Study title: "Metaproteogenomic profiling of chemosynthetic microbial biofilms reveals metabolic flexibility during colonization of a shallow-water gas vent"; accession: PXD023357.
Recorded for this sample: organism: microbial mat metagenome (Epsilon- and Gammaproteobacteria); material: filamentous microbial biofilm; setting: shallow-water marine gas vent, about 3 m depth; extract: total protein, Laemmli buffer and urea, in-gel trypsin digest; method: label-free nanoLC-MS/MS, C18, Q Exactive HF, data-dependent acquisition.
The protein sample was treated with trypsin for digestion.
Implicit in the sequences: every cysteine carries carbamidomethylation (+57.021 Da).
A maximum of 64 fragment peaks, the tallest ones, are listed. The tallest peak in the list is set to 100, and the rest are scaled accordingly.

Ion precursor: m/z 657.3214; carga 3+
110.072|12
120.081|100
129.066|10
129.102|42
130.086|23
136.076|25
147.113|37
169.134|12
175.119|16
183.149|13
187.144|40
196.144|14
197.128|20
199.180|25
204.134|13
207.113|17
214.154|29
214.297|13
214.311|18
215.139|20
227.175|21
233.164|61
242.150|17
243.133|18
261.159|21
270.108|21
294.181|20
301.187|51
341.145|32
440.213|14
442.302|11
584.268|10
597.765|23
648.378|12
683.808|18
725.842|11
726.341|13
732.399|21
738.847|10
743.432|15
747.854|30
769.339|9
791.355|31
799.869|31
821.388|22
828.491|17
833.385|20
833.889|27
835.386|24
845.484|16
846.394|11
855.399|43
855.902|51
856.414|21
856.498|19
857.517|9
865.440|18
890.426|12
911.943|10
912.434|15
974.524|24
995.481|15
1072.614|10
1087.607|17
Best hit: FLSQPFHVAEVFTGAPGK with a calcium ion in place of two protons (+37.947 Da); the site is not settled, 40%; something unlisted, 60%
Peak assignments: 110.072 (H immonium) | 120.081 (F immonium) | 129.102 (y1-H2O+) | 130.086 (y1-NH3+) | 147.113 (y1+) | 204.134 (y2+) | 233.164 (a2+) | 261.159 (b2+) | 301.187 (y3+) | 597.765 (b10++) | 738.847 (y14-H2O++) | 747.854 (y14++) | 791.355 (b14-NH3++) | 799.869 (b14++) | 835.386 (b15++) | 846.394 (y16-H2O++) | 855.399 (y16++) | 855.902 (y16++ 13C) | 911.943 (y17++)